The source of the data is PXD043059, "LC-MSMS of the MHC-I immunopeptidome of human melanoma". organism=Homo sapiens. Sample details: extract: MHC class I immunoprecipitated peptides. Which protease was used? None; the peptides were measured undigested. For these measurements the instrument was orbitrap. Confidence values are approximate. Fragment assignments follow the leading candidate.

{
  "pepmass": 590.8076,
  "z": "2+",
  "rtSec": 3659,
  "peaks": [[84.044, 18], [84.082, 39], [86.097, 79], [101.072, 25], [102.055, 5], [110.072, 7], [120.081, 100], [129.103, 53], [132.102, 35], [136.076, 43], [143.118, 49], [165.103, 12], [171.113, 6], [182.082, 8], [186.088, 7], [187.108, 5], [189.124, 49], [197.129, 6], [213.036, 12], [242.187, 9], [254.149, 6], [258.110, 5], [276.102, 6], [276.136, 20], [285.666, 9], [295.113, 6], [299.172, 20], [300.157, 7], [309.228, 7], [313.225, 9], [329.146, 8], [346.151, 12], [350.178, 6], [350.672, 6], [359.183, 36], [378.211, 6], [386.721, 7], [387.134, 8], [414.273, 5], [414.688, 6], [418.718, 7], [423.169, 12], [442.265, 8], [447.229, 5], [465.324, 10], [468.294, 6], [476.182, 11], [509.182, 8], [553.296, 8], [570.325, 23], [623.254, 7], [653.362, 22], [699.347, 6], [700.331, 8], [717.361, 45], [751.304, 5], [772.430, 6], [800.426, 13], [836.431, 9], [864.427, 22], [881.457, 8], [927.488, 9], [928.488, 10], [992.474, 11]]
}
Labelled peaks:
132.102 y1 +I
189.124 y2 +G
242.187 b2 +KL
313.225 b3 +A
442.265 b4 +E
570.325 b5 +Q
285.666 b5²⁺
717.361 b6 +M[+15.9949]
359.183 b6²⁺
864.427 b7 +F
992.474 b8 +Q
171.113 y2-H2O
299.172 y3-H2O
300.157 y3-NH3
447.229 y4-NH3
553.296 b5-NH3
653.362 b6-CH4SO
699.347 b6-H2O
700.331 b6-NH3
350.178 b6-H2O²⁺
350.672 b6-NH3²⁺
800.426 b7-CH4SO
928.488 b8-CH4SO
414.273 a4
836.431 a7
186.088 QG internal
258.110 EQ internal
276.102 QM[+15.9949] internal
276.136 FQ internal
295.113 M[+15.9949]F internal
329.146 AEQ internal
423.169 QM[+15.9949]F internal
476.182 AEQM[+15.9949] internal
84.044 imm(E-H2O)
84.082 imm(K-NH3)
86.097 imm(L/I)
101.072 imm(Q)
102.055 imm(E)
120.081 imm(F)
Best candidate: KLAEQM[+15.9949]FQGI 0.99
Modified residues: oxidation on M6
Explained intensity: 70%
Bonds covered: 8 of 9
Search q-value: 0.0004
Organism: Homo sapiens
Neutral mass: 1179.601 Da